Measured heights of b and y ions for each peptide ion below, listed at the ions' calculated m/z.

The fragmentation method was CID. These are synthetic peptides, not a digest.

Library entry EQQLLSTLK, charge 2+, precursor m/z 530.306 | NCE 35
448.277 : 1.00 y4
561.361 : 0.46 y5
674.445 : 0.15 y6
361.245 : 0.11 y3
802.503 : 0.11 y7
260.197 : 0.05 y2
401.755 : 0.05 y7^2
465.785 : 0.03 y8^2
612.335 : 0.03 b5
258.108 : 0.02 b2
499.251 : 0.02 b4
913.499 : 0.02 b8
699.367 : 0.01 b6
800.415 : 0.01 b7

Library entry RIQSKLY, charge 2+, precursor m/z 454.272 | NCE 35
363.735 : 1.00 b6^2
613.378 : 0.72 b5
295.165 : 0.33 y2
726.462 : 0.16 b6
182.081 : 0.12 y1
398.251 : 0.12 b3
485.283 : 0.08 b4
376.221 : 0.05 y6^2
423.260 : 0.05 y3
307.193 : 0.03 b5^2
510.292 : 0.03 y4

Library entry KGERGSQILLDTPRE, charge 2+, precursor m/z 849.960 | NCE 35
1197.659 : 1.00 b11
502.262 : 0.70 y4
785.913 : 0.31 y14^2
776.434 : 0.15 b14^2
692.881 : 0.14 y12^2
1228.653 : 0.06 y11
401.214 : 0.04 y3
471.267 : 0.04 b4
1082.632 : 0.04 b10
1298.706 : 0.03 b12
304.162 : 0.02 y2
485.277 : 0.02 b9^2
599.333 : 0.02 b11^2
617.289 : 0.02 y5
743.379 : 0.02 b7
969.548 : 0.02 b9
1084.600 : 0.02 y9
730.373 : 0.01 y6
757.402 : 0.01 y13^2
843.457 : 0.01 y7
956.541 : 0.01 y8

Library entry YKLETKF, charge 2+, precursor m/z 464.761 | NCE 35
637.356 : 1.00 y5
292.166 : 0.39 b2
763.435 : 0.29 b6
395.229 : 0.23 y3
382.221 : 0.20 b6^2
166.086 : 0.16 y1
383.229 : 0.15 y6^2
524.271 : 0.14 y4
294.181 : 0.13 y2
534.292 : 0.13 b4
405.250 : 0.12 b3
635.340 : 0.10 b5
765.451 : 0.04 y6
318.174 : 0.02 b5^2

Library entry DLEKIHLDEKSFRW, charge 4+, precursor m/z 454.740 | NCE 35
426.722 : 1.00 y6^2
529.947 : 0.88 y12^3
482.759 : 0.60 b8^2
436.898 : 0.33 b11^3
595.299 : 0.22 y4
611.327 : 0.22 b10^2
540.777 : 0.19 y8^2
486.933 : 0.15 y11^3
368.703 : 0.14 b6^2
425.245 : 0.13 b7^2
567.642 : 0.13 y13^3
229.118 : 0.11 b2
484.235 : 0.11 y7^2
508.267 : 0.11 y3
736.399 : 0.11 b6
298.153 : 0.09 y4^2
361.198 : 0.08 y2
362.200 : 0.08 y5^2
444.235 : 0.08 y10^3
609.307 : 0.08 y9^2
537.954 : 0.07 b13^3
547.280 : 0.06 b9^2
407.887 : 0.05 b10^3
665.849 : 0.05 y10^2
406.540 : 0.04 y9^3
654.843 : 0.04 b11^2
358.161 : 0.03 b3
365.189 : 0.03 b9^3
205.097 : 0.02 y1
300.174 : 0.02 b5^2
323.159 : 0.02 y7^3
486.256 : 0.02 b4
599.340 : 0.02 b5
723.394 : 0.02 y5
284.817 : 0.01 y6^3
794.418 : 0.01 y12^2

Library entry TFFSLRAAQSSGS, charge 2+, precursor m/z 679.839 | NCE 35
1022.542 : 1.00 b9
894.483 : 0.73 b8
627.317 : 0.48 b12^2
1110.554 : 0.28 y11
465.194 : 0.27 y5
598.807 : 0.27 b11^2
555.781 : 0.24 y11^2
752.409 : 0.24 b6
337.135 : 0.20 y4
763.369 : 0.20 y8
1109.574 : 0.20 b10
823.446 : 0.15 b7
963.485 : 0.15 y10
447.745 : 0.11 b8^2
607.268 : 0.11 y7
536.231 : 0.08 y6
249.123 : 0.07 b2
511.775 : 0.07 b9^2
876.453 : 0.06 y9
1196.606 : 0.06 b11
396.192 : 0.05 b3
596.308 : 0.05 b5
250.103 : 0.03 y3
483.224 : 0.03 b4
629.315 : 0.03 y12^2
412.227 : 0.02 b7^2
482.246 : 0.02 y10^2